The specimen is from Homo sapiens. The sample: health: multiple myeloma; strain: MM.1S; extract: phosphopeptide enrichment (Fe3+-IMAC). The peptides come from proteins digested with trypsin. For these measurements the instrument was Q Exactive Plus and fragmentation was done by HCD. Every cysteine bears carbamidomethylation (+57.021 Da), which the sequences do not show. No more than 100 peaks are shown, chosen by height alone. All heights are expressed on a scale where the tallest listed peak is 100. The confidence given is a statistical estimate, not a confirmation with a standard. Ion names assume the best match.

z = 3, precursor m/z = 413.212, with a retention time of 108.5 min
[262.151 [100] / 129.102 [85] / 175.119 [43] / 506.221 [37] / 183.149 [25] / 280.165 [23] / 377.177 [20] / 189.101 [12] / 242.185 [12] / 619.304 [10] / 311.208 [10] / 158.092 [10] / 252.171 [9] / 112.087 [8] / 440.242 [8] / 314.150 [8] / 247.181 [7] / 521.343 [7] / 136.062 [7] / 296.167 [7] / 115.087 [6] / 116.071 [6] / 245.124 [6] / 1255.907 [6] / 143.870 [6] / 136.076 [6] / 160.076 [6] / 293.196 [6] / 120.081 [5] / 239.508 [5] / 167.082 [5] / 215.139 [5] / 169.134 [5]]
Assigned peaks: 175.12 (y1), 262.15 (y2), 377.18 (y3), 506.22 (y4), 619.30 (y5), 242.19 (b2), 158.09 (y1-NH3), 245.12 (y2-NH3), 311.21 (b3-H3PO4), 521.34 (b5-H3PO4), 112.09 (imm R-NH3)
Possible peptides:
1. KLS(+79.97)PIIEDSR - 0.99
PTMs: phosphorylation on S3; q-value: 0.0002; Protein match: Mitotic checkpoint serine/threonine-protein kinase BUB1 beta (BUB1B, O60566); Location: 668-677; Organism: Homo sapiens; Residues whose order the peaks leave open: K1-L2, S3-I5